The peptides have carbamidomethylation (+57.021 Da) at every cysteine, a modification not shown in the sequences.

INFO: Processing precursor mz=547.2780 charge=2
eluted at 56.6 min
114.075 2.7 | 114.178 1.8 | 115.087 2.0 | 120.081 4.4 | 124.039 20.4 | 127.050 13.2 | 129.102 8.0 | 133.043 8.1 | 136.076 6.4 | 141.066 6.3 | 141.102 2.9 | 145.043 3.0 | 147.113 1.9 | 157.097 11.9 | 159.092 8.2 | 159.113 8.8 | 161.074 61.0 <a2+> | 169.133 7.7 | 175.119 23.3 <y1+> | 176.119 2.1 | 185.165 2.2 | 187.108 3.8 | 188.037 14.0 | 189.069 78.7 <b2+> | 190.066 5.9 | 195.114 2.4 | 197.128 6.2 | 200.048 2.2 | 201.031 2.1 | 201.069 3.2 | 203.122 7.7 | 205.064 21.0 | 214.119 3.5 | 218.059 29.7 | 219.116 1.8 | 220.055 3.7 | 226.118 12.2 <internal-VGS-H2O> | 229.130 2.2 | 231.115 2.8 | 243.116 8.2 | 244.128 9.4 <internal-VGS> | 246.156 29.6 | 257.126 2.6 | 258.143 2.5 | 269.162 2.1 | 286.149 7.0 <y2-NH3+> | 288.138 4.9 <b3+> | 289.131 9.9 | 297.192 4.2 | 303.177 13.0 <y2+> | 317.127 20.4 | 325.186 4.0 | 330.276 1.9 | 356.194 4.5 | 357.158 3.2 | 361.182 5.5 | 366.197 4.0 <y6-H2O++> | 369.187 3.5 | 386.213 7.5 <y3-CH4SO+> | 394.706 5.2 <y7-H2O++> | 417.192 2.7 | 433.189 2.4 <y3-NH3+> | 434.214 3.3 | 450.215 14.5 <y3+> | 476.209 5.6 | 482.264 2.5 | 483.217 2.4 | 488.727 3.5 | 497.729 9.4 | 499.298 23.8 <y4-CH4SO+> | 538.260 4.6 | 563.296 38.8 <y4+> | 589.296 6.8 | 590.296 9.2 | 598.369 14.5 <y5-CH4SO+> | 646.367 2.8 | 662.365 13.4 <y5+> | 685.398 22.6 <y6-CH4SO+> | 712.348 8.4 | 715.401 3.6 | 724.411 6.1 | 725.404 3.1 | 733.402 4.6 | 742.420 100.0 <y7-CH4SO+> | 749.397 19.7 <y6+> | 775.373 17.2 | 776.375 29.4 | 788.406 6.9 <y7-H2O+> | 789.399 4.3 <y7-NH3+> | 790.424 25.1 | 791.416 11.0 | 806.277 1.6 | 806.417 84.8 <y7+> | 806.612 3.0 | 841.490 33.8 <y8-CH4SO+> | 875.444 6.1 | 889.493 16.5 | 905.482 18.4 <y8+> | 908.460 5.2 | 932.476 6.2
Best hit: GMVGSVLM(ox)QR (0.99)
Modified residues: oxidation on M8
Formula: C44H80N14O14S2
Precursor error: -0.5 ppm
Share of listed intensity explained: 54%
Cleavages seen: 8 of 9
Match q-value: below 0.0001
Order taken from the database: G1-M2
Likely also present: CGVWLDDAR/2 at m/z 546.25, with b2+ 218.06, y2+ 246.16, b3+ 317.13, y3+ 361.18, y4+ 476.21, y5+ 589.30, y6+ 775.37

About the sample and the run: Sample origin: Cupriavidus metallidurans CH34. Sample details: medium: Tris-buffered mineral salt medium with sodium gluconate. Protease: trypsin. These are HCD spectra acquired on Orbitrap Exploris 480.